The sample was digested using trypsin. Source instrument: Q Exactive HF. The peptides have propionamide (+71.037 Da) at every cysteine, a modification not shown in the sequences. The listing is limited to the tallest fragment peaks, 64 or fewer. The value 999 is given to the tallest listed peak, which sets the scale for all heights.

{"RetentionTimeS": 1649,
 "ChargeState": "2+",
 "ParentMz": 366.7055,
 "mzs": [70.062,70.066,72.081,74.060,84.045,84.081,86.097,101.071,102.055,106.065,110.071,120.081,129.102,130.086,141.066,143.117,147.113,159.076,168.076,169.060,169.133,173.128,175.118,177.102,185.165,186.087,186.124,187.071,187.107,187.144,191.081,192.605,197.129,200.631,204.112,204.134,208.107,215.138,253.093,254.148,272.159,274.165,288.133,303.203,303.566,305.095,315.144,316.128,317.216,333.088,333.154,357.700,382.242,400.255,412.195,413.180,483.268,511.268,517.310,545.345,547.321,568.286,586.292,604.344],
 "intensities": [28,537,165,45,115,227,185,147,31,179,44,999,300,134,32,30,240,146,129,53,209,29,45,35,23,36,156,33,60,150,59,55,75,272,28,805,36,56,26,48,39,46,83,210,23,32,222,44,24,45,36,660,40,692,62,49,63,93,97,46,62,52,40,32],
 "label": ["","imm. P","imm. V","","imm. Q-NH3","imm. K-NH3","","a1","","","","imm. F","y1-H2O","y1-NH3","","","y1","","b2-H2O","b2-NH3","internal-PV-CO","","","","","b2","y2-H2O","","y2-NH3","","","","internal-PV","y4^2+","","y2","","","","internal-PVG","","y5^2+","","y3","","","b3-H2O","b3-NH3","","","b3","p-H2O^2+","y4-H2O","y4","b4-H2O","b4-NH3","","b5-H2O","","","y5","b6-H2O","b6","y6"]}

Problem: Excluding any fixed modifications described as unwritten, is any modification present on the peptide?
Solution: The answer is no.

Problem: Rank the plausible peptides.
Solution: QGFPVGK (0.99)